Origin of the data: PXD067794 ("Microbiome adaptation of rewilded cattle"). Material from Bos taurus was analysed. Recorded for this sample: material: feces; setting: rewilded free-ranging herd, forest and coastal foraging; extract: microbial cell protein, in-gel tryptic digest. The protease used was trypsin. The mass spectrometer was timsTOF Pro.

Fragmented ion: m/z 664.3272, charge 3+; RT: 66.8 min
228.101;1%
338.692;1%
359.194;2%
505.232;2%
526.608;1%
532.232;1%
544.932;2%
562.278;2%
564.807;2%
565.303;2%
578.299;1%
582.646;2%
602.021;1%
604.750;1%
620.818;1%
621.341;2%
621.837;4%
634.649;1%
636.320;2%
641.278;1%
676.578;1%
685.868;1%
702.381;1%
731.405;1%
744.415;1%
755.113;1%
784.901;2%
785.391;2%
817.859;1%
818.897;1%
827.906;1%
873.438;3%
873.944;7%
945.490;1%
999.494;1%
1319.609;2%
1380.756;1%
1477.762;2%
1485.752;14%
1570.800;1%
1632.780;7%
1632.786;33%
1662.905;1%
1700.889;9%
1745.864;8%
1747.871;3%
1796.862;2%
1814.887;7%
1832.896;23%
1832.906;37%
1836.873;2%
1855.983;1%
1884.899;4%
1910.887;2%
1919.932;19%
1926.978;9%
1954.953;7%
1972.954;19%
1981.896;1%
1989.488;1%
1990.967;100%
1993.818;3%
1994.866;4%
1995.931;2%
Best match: ASSIM(+15.99)DELFQDRFFLR
Confidence: very high
Modifications: oxidation on M5 | Elemental formula: C89H135N23O27S | Calculated monoisotopic mass: 1989.9618 Da | Mass error: -1.0 ppm | Bond coverage: 8 of 15 | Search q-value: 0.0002 | Species: Bos taurus | Order not shown by the fragments: F9-R16
Annotation: 1990.97 = prec, 1632.79 = y12, 1832.90 = y14, 1919.93 = y15, 1485.75 = y11, 1745.86 = y13, 1814.89 = y14-H2O, 873.44 = y13++, 505.23 = DELF internal, 565.30 = y4-NH3, 621.34 = y9++, 564.81 = y8++, 359.19 = b4, 228.10 = b3-H2O, 685.87 = y10++